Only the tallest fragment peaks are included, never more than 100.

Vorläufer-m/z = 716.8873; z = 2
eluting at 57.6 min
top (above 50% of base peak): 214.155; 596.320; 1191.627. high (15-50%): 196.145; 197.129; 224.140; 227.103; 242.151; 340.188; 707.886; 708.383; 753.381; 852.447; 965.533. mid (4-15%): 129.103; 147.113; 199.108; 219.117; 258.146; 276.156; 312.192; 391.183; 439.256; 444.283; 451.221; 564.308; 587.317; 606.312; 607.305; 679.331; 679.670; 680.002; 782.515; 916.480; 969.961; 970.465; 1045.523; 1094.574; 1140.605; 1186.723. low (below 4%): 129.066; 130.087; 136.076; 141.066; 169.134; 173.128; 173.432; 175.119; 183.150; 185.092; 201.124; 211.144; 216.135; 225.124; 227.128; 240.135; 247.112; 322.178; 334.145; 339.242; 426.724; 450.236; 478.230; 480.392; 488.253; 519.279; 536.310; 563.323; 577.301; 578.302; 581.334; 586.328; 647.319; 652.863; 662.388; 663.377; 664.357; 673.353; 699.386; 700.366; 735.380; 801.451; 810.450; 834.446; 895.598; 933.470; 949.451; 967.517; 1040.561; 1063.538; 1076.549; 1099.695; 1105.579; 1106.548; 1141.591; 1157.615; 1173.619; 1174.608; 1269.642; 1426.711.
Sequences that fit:
  QLPEIVFSKDEK (very high)
Precursor error: -0.6 ppm
Intensity explained: 75%
Organism: Mus musculus
Precursor neutral mass: 1431.760 Da
Order taken from the database: none
Peak annotations:
- y1-H2O, 129.103
- y1-NH3, 130.087
- y1, 147.113
- int(LP-CO), 183.150
- int(PE-CO), 199.108
- int(LP), 211.144
- a2, 214.155
- int(SK), 216.135
- b2-H2O, 224.140
- b2-NH3, 225.124
- int(PE), 227.103
- b2, 242.151
- y2-H2O, 258.146
- y2, 276.156
- b3-NH3, 322.178
- int(LPE), 340.188
- y3, 391.183
- y7^2+, 426.724
- int(PEIV), 439.256
- b4-H2O, 450.236
- b4-NH3, 451.221
- int(FSKD), 478.230
- y4, 519.279
- b5-H2O, 563.323
- b5-NH3, 564.308
- b5, 581.334
- int(PEIVF), 586.328
- y10-H2O^2+, 587.317
- y10^2+, 596.320
- y5, 606.312
- y5 13C, 607.305
- y11^2+, 652.863
- b6-H2O, 662.388
- b6-NH3, 663.377
- int(PEIVFS), 673.353
- prec-H2O^2+, 707.886
- prec-NH3^2+, 708.383
- y6, 753.381
- b7-NH3, 810.450
- y7-H2O, 834.446
- y7, 852.447
- y8, 965.533
- y9, 1094.574
- b10-NH3, 1140.605
- b10-NH3 13C, 1141.591
- b10, 1157.615
- y10-H2O, 1173.619
- y10-NH3, 1174.608
- y10, 1191.627
- b11-NH3, 1269.642
Likely interfering peptide: M[Oxidation]VSGFIPLKPTVK, 2+, precursor 716.92. Ions: b2 247.112, b3 334.145, y4 444.283, y7 782.515, y8 895.598, y10 1099.695, y11 1186.723

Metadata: Origin (species): Mus musculus. Recorded for this sample: material: placental extracellular vesicles; time: embryonic day 10.5; extract: size exclusion chromatography EVs, gel band. Digest: trypsin. The experiment used Orbitrap Fusion as its mass spectrometer.